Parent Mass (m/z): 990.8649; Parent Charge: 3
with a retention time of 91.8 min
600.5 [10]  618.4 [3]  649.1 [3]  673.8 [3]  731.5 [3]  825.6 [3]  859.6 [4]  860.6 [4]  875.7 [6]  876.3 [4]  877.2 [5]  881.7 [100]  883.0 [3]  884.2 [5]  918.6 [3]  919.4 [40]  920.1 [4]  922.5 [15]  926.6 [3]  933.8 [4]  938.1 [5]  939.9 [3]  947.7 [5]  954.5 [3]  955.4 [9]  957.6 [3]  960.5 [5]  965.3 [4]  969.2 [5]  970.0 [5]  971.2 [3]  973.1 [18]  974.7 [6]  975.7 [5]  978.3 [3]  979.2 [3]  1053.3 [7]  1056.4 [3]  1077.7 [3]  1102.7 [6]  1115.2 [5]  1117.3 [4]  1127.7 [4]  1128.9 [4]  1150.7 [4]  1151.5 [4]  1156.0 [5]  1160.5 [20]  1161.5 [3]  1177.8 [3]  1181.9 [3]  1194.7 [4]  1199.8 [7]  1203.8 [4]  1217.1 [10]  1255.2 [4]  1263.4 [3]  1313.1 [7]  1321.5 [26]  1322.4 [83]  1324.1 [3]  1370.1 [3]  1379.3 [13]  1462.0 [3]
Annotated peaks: {"y(6)-H2O or y(11)²⁺": 600.5, "y(6)": 618.4, "y(8)": 859.6, "y(16)²⁺": 922.5, "y(17)²⁺": 973.1, "y(9)": 974.7, "y(18)²⁺": 1053.3, "y(10)": 1102.7, "y(19)²⁺": 1117.3, "b(10)": 1127.7, "y(20)²⁺": 1160.5, "y(11)": 1199.8, "y(21)²⁺": 1217.1, "b(22)²⁺": 1263.4, "y(23)²⁺": 1322.4, "y(13)": 1462.0}
Sequence: TIIPLISQC[Carbamidomethyl]TPK[Carboxymethyl]VDFPQDQLATLTGR (long shot, 35%)
Neutral mass: 2969.573 Da

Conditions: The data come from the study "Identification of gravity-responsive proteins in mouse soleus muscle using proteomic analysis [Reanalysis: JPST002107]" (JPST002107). Organism(s): Mus musculus. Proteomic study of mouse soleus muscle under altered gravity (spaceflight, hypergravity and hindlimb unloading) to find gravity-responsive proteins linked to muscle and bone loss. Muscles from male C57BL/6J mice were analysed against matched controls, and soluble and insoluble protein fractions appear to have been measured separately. Digestion: trypsin. Instrument: LTQ Orbitrap Elite, CID. Fragment tolerance: 0.5 m/z.